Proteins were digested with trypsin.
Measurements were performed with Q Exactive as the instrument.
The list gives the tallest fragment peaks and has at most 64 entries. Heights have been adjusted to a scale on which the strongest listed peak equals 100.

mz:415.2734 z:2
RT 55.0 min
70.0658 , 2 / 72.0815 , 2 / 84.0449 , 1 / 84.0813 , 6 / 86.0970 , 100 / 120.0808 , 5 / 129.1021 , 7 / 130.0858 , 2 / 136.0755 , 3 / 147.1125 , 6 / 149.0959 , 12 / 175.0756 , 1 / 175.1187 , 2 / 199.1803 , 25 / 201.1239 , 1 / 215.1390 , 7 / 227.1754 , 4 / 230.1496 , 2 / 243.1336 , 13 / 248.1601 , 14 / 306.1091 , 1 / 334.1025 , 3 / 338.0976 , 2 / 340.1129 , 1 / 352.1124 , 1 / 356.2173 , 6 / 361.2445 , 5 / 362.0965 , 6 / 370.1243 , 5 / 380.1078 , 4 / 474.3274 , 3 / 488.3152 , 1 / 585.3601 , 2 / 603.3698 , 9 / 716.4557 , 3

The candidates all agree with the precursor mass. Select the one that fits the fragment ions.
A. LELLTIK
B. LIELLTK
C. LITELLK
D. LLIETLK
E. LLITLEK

Result: B, LIELLTK.

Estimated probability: 98%
Fragment assignments: y1 147.1125 | y2 248.1601 | y3 361.2445 | y4 474.3274 | y5 603.3698 | y6 716.4557 | b2 227.1754 | b3 356.2173 | y1-H2O 129.1021 | y1-NH3 130.0858 | y2-H2O 230.1496 | y5-H2O 585.3601 | a2 199.1803 | int LT 215.1390 | int IE 243.1336 | Imm-E-H2O 84.0449 | Imm-K-NH3 84.0813 | Imm-L/I 86.0970